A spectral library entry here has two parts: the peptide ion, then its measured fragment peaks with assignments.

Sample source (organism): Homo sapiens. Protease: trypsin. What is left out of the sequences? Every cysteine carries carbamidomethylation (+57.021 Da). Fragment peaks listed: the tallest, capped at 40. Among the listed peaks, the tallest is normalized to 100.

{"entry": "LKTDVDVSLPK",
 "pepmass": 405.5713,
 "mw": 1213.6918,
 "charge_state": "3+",
 "peak_list": [[120.0808, 21], [129.1022, 54, "y1-H2O"], [130.0861, 6, "y1-NH3"], [136.0758, 9], [147.1130, 19, "y1"], [159.0919, 9], [169.1339, 5], [173.1284, 7], [175.1187, 11], [187.1085, 13, "internal VS"], [187.1443, 10], [215.1386, 5], [217.0817, 12, "internal TD"], [226.1552, 16, "y2-H2O"], [229.6343, 6, "b4^2+"], [237.1233, 18], [242.1865, 11, "b2"], [244.1659, 100, "y2"], [251.0679, 7], [260.1963, 7], [283.3133, 6], [288.1349, 5], [312.1786, 5], [357.2514, 7, "y3"], [387.2147, 7], [407.2075, 11], [416.2469, 6], [425.2599, 6], [431.1794, 5, "internal TDVD"], [444.2838, 40, "y4"], [458.2625, 14, "b4"], [529.3370, 12, "a5"], [543.3504, 12, "y5"], [547.3229, 11], [557.3278, 7, "b5"], [559.2770, 11], [595.3667, 39], [658.3737, 13, "y6"], [672.3602, 23, "b6"], [696.4182, 21]]}
Confidence in the match: 0.99